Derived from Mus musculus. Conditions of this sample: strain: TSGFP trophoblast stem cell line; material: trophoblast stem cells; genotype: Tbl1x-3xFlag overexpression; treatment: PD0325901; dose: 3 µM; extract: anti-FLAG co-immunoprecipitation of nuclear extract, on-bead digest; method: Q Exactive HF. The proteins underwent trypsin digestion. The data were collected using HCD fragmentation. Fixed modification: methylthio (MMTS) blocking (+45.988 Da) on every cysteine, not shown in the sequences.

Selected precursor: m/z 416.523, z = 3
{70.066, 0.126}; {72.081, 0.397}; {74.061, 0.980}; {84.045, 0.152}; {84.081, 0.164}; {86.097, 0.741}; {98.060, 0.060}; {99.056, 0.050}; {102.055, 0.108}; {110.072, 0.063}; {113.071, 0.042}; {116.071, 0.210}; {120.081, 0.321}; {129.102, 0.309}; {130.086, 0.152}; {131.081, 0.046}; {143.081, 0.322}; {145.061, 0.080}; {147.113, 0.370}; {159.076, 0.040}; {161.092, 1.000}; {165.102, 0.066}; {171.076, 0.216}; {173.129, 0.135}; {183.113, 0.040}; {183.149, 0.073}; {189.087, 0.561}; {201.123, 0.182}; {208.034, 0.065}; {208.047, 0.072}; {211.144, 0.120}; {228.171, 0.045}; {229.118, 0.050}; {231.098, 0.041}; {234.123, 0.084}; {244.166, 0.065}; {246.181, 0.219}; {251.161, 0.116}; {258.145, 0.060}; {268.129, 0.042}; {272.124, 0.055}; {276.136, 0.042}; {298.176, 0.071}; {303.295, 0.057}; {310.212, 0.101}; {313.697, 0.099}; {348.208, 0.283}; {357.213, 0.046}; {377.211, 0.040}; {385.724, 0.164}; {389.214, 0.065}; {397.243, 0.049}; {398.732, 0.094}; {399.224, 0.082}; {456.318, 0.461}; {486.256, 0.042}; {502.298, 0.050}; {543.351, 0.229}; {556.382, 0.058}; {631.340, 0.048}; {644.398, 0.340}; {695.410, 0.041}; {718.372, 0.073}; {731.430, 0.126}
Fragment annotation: 147.11 y1 +K | 74.06 y1^2 | 229.12 b2 +VE | 129.10 y1-H2O | 130.09 y1-NH3 | 258.15 y2-H2O | 201.12 a2 | 72.08 immonium V | 84.05 immonium E-H2O | 84.08 immonium K-NH3 | 102.06 immonium E | 110.07 immonium H | 120.08 immonium F
Sequences that fit:
* VENFSEEHEK (prob. 0.60)
Neutral mass: 1246.547 Da
Further peaks fit a co-eluting peptide: TSTSPIVK, 2+, precursor 416.74. Ions: 189.09 b2 | 246.18 y2 | 456.32 y4 | 543.35 y5 | 644.40 y6 | 731.43 y7